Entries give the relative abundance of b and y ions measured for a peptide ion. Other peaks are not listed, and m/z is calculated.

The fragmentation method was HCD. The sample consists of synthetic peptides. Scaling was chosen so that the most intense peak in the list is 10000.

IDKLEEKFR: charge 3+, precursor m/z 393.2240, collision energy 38
```text
[175.1190, 3701] "y1"
[229.1183, 200] "b2"
[322.1874, 3101] "y2"
[357.2133, 1000] "b3"
[411.2294, 500] "y6++"
[450.2823, 2700] "y3"
[475.2769, 600] "y7++"
[532.7904, 300] "y8++"
[579.3250, 4399] "y4"
[708.3675, 9399] "y5"
[821.4516, 10000] "y6"
```

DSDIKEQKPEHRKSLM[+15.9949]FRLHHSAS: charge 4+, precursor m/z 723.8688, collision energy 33
```text
[106.0499, 952] "y1"
[177.0870, 1428] "y2"
[203.0663, 1428] "b2"
[264.1190, 952] "y3"
[318.0932, 10000] "b3"
[401.1779, 2856] "y4"
[431.1772, 1904] "b4"
[574.9705, 3333] "y14+++"
[650.3356, 2380] "y16+++"
[688.3148, 1904] "b6"
[715.3721, 6191] "y12++"
[735.7201, 952] "y18+++"
[778.7343, 3333] "y19+++"
[793.4226, 952] "y13++"
[821.4326, 7617] "y20+++"
[831.4324, 9048] "b20+++"
[877.1187, 2380] "b21+++"
[974.9998, 2856] "y16++"
```

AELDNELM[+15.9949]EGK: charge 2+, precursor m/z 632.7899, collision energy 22
```text
[147.1128, 400] "y1"
[201.0870, 7402] "b2"
[204.1343, 1500] "y2"
[314.1711, 2000] "b3"
[333.1768, 1801] "y3"
[418.6945, 100] "y7++"
[429.1980, 1300] "b4"
[476.2080, 200] "y8++"
[480.2122, 2100] "y4"
[532.7501, 10000] "y9++"
[543.2409, 400] "b5"
[593.2963, 2700] "y5"
[597.2714, 1000] "y10++"
[672.2835, 800] "b6"
[722.3389, 1500] "y6"
[785.3676, 400] "b7"
[836.3818, 3000] "y7"
[932.4030, 500] "b8"
[951.4088, 6099] "y8"
[1061.4456, 500] "b9"
[1064.4928, 6299] "y9"
[1118.4670, 200] "b10"
```

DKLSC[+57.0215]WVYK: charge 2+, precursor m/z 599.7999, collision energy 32
```text
[147.1128, 2900] "y1"
[244.1292, 4600] "b2"
[310.1761, 5000] "y2"
[357.2133, 3101] "b3"
[395.6812, 100] "b6++"
[409.2445, 1400] "y3"
[444.2453, 500] "b4"
[542.2864, 2700] "y8++"
[595.3239, 1200] "y4"
[604.2759, 400] "b5"
[755.3545, 1700] "y5"
[790.3552, 700] "b6"
[842.3865, 10000] "y6"
[889.4236, 1200] "b7"
[955.4706, 9102] "y7"
[1052.4869, 400] "b8"
```

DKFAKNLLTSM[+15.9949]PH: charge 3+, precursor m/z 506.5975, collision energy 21
```text
[156.0768, 667] "y1"
[244.1292, 2000] "b2"
[253.1295, 1333] "y2"
[294.6259, 667] "y5++"
[351.1680, 333] "y6++"
[391.1976, 667] "b3"
[409.2320, 1666] "b7++"
[462.2347, 2000] "b4"
[465.7740, 5000] "b8++"
[487.1969, 2000] "y4"
[516.2979, 1000] "b9++"
[528.7789, 333] "y9++"
[564.2975, 2333] "y10++"
[588.2446, 10000] "y5"
[590.3297, 667] "b5"
[633.3315, 333] "b11++"
[637.8317, 8667] "y11++"
[701.3287, 2333] "y6"
[817.4567, 667] "b7"
```

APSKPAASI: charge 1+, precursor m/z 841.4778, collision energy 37
```text
[169.0972, 10000] "b2"
[219.1339, 1300] "y2"
[256.1292, 2500] "b3"
[384.2242, 2500] "b4"
[458.2609, 4399] "y5"
[481.2769, 800] "b5"
[552.3140, 1100] "b6"
[586.3559, 1000] "y6"
[623.3511, 700] "b7"
[770.4407, 600] "y8"
```

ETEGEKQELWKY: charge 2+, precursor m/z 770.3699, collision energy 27
```text
[182.0812, 600] "y1"
[231.0975, 800] "b2"
[310.1761, 8799] "y2"
[417.1616, 300] "b4"
[496.2554, 3701] "y3"
[546.2042, 800] "b5"
[590.8035, 1200] "y9++"
[609.3395, 1200] "y4"
[615.7855, 700] "b10++"
[655.3248, 3101] "y10++"
[679.8329, 2200] "b11++"
[705.8486, 3201] "y11++"
[738.3821, 1200] "y5"
[802.3577, 1200] "b7"
[866.4407, 1000] "y6"
[931.4003, 2700] "b8"
[994.5356, 2500] "y7"
[1044.4844, 7100] "b9"
[1123.5782, 600] "y8"
[1180.5997, 2600] "y9"
[1230.5637, 10000] "b10"
[1309.6423, 1700] "y10"
```

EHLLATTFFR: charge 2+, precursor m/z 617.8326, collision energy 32
```text
[175.1190, 800] "y1"
[267.1088, 9600] "b2"
[322.1874, 300] "y2"
[380.1928, 6401] "b3"
[469.2558, 400] "y3"
[493.2769, 600] "b4"
[553.3113, 1500] "y9++"
[564.3140, 400] "b5"
[570.3035, 1000] "y4"
[671.3511, 3101] "y5"
[742.3882, 7202] "y6"
[855.4723, 10000] "y7"
[968.5564, 8901] "y8"
```

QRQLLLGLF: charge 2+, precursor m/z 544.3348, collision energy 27
```text
[166.0863, 4800] "y1"
[279.1703, 2400] "y2"
[320.2005, 300] "b5++"
[336.1918, 800] "y3"
[405.2532, 3000] "b7++"
[449.2758, 800] "y4"
[461.7953, 700] "b8++"
[526.3096, 900] "b4"
[562.3599, 300] "y5"
[639.3937, 3501] "b5"
[752.4777, 5400] "b6"
[809.4992, 10000] "b7"
[922.5833, 4299] "b8"
```